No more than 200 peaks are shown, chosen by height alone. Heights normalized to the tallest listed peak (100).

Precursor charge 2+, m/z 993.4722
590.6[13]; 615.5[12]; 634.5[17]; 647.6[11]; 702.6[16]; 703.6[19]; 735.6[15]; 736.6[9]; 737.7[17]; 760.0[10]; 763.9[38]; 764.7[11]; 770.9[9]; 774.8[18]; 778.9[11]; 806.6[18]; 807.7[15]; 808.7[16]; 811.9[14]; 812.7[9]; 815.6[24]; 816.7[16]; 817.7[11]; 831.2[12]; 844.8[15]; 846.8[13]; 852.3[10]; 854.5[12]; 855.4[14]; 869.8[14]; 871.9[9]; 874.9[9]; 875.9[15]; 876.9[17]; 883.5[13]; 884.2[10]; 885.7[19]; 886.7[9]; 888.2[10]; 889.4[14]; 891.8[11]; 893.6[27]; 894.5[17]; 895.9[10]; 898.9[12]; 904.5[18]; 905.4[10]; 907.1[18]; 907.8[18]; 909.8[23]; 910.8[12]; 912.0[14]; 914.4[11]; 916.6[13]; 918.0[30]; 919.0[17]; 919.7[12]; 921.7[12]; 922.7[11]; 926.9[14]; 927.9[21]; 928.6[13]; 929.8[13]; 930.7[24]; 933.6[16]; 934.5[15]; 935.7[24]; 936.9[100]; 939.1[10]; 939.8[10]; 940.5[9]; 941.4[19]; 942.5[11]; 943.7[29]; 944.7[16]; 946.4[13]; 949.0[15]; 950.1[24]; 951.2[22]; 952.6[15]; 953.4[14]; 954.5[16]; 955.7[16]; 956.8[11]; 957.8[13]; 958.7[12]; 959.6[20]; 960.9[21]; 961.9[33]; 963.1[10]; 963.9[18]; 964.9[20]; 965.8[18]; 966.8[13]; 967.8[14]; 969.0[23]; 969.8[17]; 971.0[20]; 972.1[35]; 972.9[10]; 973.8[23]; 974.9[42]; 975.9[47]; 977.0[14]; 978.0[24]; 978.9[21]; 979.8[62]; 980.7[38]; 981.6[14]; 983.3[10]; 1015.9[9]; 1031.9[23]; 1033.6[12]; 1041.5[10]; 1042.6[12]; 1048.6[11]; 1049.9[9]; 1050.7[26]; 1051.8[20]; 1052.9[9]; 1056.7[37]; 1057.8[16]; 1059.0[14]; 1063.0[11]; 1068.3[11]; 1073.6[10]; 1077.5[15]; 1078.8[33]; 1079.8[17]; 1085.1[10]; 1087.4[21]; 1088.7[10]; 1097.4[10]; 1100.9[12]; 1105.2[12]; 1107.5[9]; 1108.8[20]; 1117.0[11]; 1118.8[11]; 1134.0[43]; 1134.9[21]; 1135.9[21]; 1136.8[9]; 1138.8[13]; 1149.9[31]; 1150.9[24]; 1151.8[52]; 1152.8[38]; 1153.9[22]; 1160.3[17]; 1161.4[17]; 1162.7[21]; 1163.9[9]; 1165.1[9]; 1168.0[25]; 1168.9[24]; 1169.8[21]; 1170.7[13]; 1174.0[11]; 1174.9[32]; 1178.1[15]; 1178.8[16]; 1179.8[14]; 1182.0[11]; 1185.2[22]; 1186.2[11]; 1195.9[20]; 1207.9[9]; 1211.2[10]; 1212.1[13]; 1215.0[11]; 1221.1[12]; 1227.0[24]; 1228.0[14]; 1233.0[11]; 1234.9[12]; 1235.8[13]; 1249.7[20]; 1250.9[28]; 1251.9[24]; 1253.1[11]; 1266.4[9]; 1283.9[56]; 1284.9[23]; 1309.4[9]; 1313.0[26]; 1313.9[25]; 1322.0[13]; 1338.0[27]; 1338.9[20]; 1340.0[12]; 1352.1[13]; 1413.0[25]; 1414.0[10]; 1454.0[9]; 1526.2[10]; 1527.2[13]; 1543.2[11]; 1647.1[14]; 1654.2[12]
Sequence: NPGASFEGGIM[Oxidation]TAFSAVSAR
Match confidence: 0.90
Could also be: none found
Modifications: oxidation on M11; Elemental formula: C85H132N24O29S; Matched intensity: 13%; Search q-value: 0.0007; Precursor neutral mass: 1984.930 Da
Fragment ions: 590.6: y6, 703.6: b7, 737.7: y7, 808.7: y8, 909.8: y9, 910.8: y9 M+1, 930.7: b10, 936.9: y19^2+, 1056.7: y10, 1057.8: y10 M+1, 1178.8: b12, 1179.8: b12 M+1, 1249.7: b13, 1283.9: y13, 1284.9: y13 M+1, 1413.0: y14, 1414.0: y14 M+1, 1647.1: y16

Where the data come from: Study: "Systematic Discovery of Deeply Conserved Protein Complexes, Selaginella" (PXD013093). The biological material was derived from Selaginella moellendorffii. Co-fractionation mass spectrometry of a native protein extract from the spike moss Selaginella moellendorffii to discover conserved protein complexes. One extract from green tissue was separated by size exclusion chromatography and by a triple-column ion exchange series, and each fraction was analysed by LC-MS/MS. Conditions of this sample: run type: fraction series; material: green tissue; extract: native protein extract, size exclusion chromatography; fraction: SEC fraction 26. Digestion enzyme: trypsin. MS instrument: Orbitrap Fusion Lumos. Fragment m/z values are accurate only to about 0.5.